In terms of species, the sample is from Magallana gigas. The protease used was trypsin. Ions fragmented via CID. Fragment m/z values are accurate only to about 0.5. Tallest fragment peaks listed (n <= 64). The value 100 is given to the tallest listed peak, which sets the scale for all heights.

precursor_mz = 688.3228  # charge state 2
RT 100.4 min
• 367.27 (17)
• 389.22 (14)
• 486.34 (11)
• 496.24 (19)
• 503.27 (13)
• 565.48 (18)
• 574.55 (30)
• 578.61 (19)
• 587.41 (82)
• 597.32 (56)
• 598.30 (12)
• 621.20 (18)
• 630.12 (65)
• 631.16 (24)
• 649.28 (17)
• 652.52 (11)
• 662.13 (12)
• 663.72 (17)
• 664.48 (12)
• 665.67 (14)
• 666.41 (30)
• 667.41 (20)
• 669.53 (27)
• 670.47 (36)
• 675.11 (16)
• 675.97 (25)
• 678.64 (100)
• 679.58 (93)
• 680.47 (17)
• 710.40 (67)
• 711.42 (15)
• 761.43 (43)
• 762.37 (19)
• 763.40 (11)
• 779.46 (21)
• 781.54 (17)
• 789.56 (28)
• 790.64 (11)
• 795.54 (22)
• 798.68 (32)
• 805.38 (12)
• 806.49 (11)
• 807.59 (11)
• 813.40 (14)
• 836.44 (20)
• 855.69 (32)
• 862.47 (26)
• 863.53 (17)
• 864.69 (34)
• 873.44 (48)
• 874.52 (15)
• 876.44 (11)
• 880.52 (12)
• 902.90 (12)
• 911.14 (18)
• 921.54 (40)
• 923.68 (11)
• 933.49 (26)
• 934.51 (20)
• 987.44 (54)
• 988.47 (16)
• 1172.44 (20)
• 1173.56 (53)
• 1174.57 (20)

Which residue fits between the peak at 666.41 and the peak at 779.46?
The residue mass of leucine or isoleucine (L/I) is 113.08, which matches the gap of 113.05.

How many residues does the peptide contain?
The peptide is 11 residues long.

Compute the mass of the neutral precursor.
Subtract 1.00728 from the m/z and multiply the result by 2: 1374.631 Da.

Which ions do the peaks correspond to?
y3: 367.27
b3: 389.22
y4: 496.24
b4: 503.27
y9^2: 587.41
y5: 597.32
y5+i: 598.30
b5-NH3: 649.28
b5: 666.41
y6: 710.40
y6+i: 711.42
b6: 779.46
b7-H2O: 862.47
b7-H2O+i: 863.53
y7: 873.44
y7+i: 874.52
b7: 880.52
y8: 987.44
y8+i: 988.47
b9: 1172.44
y9: 1173.56
y9+i: 1174.57

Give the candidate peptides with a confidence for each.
{"MAWNYITEYGK": "almost certain"}

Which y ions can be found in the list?
y3, y4, y5, y6, y7, y8 and y9.

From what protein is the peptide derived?
Flavin reductase like domain-containing protein (A0A8W8IDQ2), residues 274 to 284; the same sequence is also encoded elsewhere (other genes: 2).

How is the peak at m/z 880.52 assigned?
m/z 880.52 is assigned as b7, that is, the first 7 residues (MAWNYIT), charge 1+.